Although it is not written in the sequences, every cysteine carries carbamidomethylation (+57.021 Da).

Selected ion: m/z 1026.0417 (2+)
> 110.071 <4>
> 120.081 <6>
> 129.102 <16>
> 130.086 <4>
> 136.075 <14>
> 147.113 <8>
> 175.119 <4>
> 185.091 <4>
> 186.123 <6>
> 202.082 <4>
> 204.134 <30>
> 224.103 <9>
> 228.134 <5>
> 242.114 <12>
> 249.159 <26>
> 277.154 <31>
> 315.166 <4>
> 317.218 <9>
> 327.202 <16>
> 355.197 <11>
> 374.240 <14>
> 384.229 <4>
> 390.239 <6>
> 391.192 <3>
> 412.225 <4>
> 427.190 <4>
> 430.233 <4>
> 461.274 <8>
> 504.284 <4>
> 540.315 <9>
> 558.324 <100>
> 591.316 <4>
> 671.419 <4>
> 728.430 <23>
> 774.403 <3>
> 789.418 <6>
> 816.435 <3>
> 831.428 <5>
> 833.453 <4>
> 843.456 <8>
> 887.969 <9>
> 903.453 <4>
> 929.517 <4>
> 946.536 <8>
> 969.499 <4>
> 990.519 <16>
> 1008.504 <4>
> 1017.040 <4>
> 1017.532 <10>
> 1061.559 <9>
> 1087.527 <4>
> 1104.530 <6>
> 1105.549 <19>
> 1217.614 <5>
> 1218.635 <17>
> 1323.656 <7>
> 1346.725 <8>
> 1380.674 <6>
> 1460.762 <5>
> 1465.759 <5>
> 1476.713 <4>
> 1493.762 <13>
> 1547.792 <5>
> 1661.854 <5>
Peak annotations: 147.113 = y1 +K | 204.134 = y2 +G | 317.218 = y3 +I | 374.240 = y4 +G | 461.274 = y5 +S | 558.324 = y6 +P | 728.430 = y8 +GL | 843.456 = y9 +D | 990.519 = y10 +F | 1105.549 = y11 +D | 1218.635 = y12 +L | 1346.725 = y13 +K | 1460.762 = y14 +N | 1547.792 = y15 +S | 774.403 = y15²⁺ | 1661.854 = y16 +N | 831.428 = y16²⁺ | 887.969 = y17²⁺ +L | 969.499 = y18²⁺ +Y | 277.154 = b2 +LY | 390.239 = b3 +L | 504.284 = b4 +N | 591.316 = b5 +S | 833.453 = b7 +NK | 946.536 = b8 +L | 1061.559 = b9 +D | 1323.656 = b11 +FD | 1380.674 = b12 +G | 1493.762 = b13 +L | 129.102 = y1-H2O | 130.086 = y1-NH3 | 186.123 = y2-H2O | 540.315 = y6-H2O | 1087.527 = y11-H2O | 929.517 = b8-NH3 | 249.159 = a2 | 1465.759 = a13 | 1017.040 = parent-H2O²⁺ | 1017.532 = parent-NH3²⁺ | 185.091 = int PS | 202.082 = int NS | 224.103 = int PSG-H2O | 228.134 = int LN | 242.114 = int PSG | 315.166 = int LNS | 355.197 = int GLPS | 120.081 = imm(F) | 136.075 = imm(Y)
Peptide candidates: {"LYLNSNKLDFDGLPSGIGK": "near certain, 99%"}
Calculated mass: 2050.0735 Da
Precursor mass error: -2.3 ppm
Bonds covered: 18 of 18
Protein match: Protein flightless-1 homolog (Flii, Q9JJ28)
Position in protein: 297-315
Observed mass: 2050.069 Da
Residues whose order the peaks leave open: none

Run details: The sample was prepared from Mus musculus. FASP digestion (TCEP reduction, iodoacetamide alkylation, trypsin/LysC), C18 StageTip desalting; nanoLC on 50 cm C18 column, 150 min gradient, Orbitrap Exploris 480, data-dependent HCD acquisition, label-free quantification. Peptides were generated by digestion with trypsin. The spectra come from Orbitrap Exploris 480, and fragmentation was by HCD.